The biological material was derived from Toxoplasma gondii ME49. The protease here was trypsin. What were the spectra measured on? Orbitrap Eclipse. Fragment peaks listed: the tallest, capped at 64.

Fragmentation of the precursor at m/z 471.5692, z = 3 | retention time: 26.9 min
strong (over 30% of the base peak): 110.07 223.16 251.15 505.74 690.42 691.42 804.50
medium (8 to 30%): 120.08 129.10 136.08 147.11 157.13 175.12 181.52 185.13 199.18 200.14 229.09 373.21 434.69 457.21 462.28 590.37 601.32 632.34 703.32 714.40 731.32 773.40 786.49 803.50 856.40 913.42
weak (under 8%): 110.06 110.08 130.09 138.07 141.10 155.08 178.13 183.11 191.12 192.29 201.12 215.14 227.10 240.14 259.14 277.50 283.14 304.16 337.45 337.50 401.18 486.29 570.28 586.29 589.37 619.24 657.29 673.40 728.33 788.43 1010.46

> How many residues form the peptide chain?
A total of 14 residues.

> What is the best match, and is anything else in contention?
ALFAPGGAASHEER (confident, 99%)

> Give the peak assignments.
110.07,H immonium
120.08,F immonium
157.13,a2
175.12,y1
185.13,b2
304.16,y2
457.21,y9(2+)
505.74,y10(2+)
657.29,y5
728.33,y6
856.40,y8
913.42,y9
1010.46,y10
Further peaks fit a co-eluting peptide: GGNIDLPEK [z=2] - y1 147.11, b3 229.09, y3 373.21, y4 486.29, y5 601.32, y6 714.40